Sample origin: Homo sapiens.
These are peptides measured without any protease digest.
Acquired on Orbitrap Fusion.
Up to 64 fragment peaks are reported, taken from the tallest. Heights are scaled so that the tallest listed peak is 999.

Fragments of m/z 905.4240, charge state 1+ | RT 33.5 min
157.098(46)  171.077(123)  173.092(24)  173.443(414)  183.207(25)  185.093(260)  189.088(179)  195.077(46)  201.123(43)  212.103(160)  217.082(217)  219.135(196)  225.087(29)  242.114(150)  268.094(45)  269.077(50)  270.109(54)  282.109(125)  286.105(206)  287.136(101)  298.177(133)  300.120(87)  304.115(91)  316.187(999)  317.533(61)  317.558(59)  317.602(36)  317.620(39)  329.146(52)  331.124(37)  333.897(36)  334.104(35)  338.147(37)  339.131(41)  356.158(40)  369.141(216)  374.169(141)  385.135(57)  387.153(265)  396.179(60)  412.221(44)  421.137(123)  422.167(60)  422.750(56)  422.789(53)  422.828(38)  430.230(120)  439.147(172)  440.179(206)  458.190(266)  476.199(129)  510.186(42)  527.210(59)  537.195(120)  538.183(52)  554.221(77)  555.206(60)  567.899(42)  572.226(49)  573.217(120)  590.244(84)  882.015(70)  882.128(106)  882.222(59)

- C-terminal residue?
  Residue: leucine or isoleucine (L/I).

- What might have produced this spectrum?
  SESTANPSL
Probability correct: 99%
Other contenders: -

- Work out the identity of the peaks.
  m/z 189.088: a2
m/z 201.123: y2-H2O
m/z 217.082: b2
m/z 219.135: y2
m/z 287.136: internal TAN
m/z 298.177: y3-H2O
m/z 304.115: b3
m/z 316.187: y3
m/z 374.169: internal STAN
m/z 387.153: b4-H2O
m/z 412.221: y4-H2O
m/z 430.230: y4
m/z 458.190: b5-H2O
m/z 476.199: b5
m/z 572.226: b6-H2O
m/z 573.217: b6-NH3
m/z 590.244: b6

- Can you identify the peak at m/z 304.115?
  You are looking at b3 at m/z 304.115, which corresponds to the first 3 residues (SES), charge 1+.

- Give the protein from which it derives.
  Mucin-16 (MUC16, Q8WXI7), residues 2161 to 2169.

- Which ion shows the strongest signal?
  m/z 316.187, ion y3, the last 3 residues (PSL), charge 1+.

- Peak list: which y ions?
  y2, y3 and y4.